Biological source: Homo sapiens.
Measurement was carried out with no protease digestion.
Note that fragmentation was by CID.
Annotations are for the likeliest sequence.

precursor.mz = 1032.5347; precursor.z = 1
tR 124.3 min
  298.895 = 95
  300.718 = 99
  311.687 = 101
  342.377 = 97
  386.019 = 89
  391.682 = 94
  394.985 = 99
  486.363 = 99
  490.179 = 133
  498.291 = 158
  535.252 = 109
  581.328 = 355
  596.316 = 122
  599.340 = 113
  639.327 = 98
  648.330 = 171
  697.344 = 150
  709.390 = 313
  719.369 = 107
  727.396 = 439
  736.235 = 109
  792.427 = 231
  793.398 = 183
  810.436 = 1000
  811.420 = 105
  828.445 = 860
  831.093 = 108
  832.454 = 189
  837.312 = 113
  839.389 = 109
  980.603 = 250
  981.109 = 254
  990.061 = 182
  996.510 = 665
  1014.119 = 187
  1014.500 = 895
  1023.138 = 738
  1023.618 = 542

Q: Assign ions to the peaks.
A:
m/z 498.291: b5
m/z 535.252: y4
m/z 581.328: b6-H2O
m/z 599.340: b6
m/z 648.330: y5
m/z 709.390: b7-H2O
m/z 719.369: y6
m/z 727.396: b7
m/z 810.436: b8-H2O
m/z 811.420: b8-NH3
m/z 828.445: b8
m/z 832.454: y7

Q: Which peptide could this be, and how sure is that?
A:
- EALALTQTW (confident)

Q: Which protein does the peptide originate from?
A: HLA class I histocompatibility antigen, alpha chain E (HLA-E, P13747), residues 12 to 20.

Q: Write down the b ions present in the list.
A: b5, b6, b7 and b8.